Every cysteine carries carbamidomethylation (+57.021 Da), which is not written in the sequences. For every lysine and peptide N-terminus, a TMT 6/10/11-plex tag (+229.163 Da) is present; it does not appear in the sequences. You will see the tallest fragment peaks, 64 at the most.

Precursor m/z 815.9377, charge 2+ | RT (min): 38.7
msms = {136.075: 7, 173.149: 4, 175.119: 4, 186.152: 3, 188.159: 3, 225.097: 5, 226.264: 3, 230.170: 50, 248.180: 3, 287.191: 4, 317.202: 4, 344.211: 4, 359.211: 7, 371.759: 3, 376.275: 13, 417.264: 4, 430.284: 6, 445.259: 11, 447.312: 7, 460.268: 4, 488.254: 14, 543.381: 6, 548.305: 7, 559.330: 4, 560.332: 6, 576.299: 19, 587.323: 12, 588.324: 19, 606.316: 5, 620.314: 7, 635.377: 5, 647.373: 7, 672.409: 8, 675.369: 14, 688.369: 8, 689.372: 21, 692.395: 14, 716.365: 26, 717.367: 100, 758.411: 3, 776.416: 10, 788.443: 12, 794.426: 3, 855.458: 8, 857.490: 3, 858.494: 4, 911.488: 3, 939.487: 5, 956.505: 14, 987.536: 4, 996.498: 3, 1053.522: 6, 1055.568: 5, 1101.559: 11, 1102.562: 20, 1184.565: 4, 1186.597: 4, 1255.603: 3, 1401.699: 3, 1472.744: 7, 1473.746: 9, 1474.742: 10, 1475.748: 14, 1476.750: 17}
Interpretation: GGTMVTYGGMAK
Conf.: firm
Calculated monoisotopic mass: 1629.8624 Da
Mass error: -1.0 ppm
Explained intensity: 37%
Bond coverage: 11 of 11
Source protein: Enoyl-[acyl-carrier-protein] reductase, mitochondrial (MECR, Q9BV79)
Position in protein: 279-290
Protein's organism: Homo sapiens
Residues whose order the peaks leave open: none
Labelled peaks:
136.075: Y immonium
230.170: whole tag
287.191: b1+
344.211: b2+
376.275: y1+
417.264: a3+
430.284: y2-NH3+
445.259: b3+
447.312: y2+
548.305: a4+
576.299: b4+
635.377: y4+
647.373: a5+
675.369: b5+
692.395: y5+
758.411: b6-H2O+
776.416: b6+
855.458: y6+
911.488: a7+
939.487: b7+
956.505: y7+
996.498: b8+
1053.522: b9+
1055.568: y8+
1184.565: b10+
1255.603: b11+

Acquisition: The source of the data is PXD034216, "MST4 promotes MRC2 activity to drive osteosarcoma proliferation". The sample was sourced from Homo sapiens. The sample: strain: SaOS-2; material: osteosarcoma cells; tmt mix: MST4 overexpression and empty vector control, three replicates each. Protein cleavage by trypsin. Run on Orbitrap Fusion, fragmented with HCD.